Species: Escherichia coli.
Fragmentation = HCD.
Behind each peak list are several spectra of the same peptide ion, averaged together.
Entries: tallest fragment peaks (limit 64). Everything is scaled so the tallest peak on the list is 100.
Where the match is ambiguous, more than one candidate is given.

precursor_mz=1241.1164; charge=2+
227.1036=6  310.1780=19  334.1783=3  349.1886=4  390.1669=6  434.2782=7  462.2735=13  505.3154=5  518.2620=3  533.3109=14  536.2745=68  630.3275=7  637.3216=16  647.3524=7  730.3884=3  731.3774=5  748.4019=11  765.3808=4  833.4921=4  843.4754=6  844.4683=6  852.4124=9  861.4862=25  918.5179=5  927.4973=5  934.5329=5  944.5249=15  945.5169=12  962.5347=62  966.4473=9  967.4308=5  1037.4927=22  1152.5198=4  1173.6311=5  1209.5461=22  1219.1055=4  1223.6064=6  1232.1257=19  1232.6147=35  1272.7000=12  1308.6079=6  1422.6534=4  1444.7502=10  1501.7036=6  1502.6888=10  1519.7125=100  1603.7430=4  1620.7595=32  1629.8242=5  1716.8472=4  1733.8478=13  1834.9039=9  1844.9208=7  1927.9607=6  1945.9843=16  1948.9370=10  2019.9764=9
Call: KGYIANTLTPNVGDANSQTPEYK
Conf.: 99%
Mods: none
Source protein: Formate dehydrogenase, nitrate-inducible, major subunit (fdnG, P24183)
Position in protein: 984-1006
Taxon: Escherichia coli
Identified fragments:
* 227.1036 = int PE
* 310.1780 = y2
* 334.1783 = int GYI
* 349.1886 = b3
* 390.1669 = int PEY
* 434.2782 = a4
* 462.2735 = b4
* 505.3154 = a5
* 518.2620 = y4-H2O
* 533.3109 = b5
* 536.2745 = y4
* 630.3275 = b6-NH3
* 637.3216 = y5
* 647.3524 = b6
* 730.3884 = b7-H2O
* 731.3774 = b7-NH3
* 748.4019 = b7
* 765.3808 = y6
* 833.4921 = a8
* 843.4754 = b8-H2O
* 844.4683 = b8-NH3
* 852.4124 = y7
* 861.4862 = b8
* 934.5329 = a9
* 944.5249 = b9-H2O
* 945.5169 = b9-NH3
* 962.5347 = b9
* 966.4473 = y8
* 1037.4927 = y9
* 1152.5198 = y10
* 1173.6311 = b11
* 1209.5461 = y11
* 1232.1257 = parent-H2O 2+
* 1232.6147 = parent-NH3 2+
* 1272.7000 = b12
* 1308.6079 = y12
* 1422.6534 = y13
* 1444.7502 = b14
* 1501.7036 = y14-H2O
* 1502.6888 = y14-NH3
* 1519.7125 = y14
* 1603.7430 = y15-NH3
* 1620.7595 = y15
* 1629.8242 = b16
* 1716.8472 = b17
* 1733.8478 = y16
* 1834.9039 = y17
* 1844.9208 = b18
* 1927.9607 = b19-H2O
* 1945.9843 = b19
* 1948.9370 = y18
* 2019.9764 = y19